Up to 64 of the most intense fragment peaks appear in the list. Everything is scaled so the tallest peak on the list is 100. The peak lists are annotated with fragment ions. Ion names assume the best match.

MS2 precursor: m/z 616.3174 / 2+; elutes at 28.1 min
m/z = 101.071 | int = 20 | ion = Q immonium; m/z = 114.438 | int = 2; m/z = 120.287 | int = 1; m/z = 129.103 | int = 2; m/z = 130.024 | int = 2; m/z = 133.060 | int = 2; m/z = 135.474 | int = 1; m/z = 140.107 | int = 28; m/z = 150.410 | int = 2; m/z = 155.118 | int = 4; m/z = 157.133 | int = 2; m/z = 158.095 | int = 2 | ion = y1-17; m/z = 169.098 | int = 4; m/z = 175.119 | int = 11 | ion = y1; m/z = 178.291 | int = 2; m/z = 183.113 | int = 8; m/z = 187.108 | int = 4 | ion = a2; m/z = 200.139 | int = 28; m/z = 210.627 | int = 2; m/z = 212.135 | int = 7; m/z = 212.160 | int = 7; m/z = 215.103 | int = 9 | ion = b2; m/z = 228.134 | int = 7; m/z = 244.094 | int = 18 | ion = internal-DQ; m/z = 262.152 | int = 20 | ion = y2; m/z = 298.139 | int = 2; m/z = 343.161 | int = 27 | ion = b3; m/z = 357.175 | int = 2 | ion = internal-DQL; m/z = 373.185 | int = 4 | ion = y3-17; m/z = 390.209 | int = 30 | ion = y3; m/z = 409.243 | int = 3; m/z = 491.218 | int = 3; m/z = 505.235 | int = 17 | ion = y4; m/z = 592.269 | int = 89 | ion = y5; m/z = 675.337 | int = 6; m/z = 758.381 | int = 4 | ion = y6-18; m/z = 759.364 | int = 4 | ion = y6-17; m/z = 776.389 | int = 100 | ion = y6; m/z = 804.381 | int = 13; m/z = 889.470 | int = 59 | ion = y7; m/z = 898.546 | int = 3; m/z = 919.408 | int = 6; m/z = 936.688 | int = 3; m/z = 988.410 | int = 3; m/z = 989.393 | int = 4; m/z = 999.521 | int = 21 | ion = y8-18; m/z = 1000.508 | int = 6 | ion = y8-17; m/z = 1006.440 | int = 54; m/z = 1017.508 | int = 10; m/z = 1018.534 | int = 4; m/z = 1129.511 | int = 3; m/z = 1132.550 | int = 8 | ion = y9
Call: VDQLK[Propionyl]SDQSR
Match probability: 90%
Elemental formula: C50H86N16O20
Precursor mass error: -0.1 ppm
Share of listed intensity explained: 67%
Bonds covered: 9 of 9
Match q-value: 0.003
Source protein: Keratin, type II cytoskeletal 1 (KRT1, P04264)
Protein positions: 242-251
Taxon: Homo sapiens

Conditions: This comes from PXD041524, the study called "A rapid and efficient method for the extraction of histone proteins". The sample was taken from Saccharomyces cerevisiae. Proteins were subjected to digestion with trypsin. The mass spectrometer was Q Exactive HF.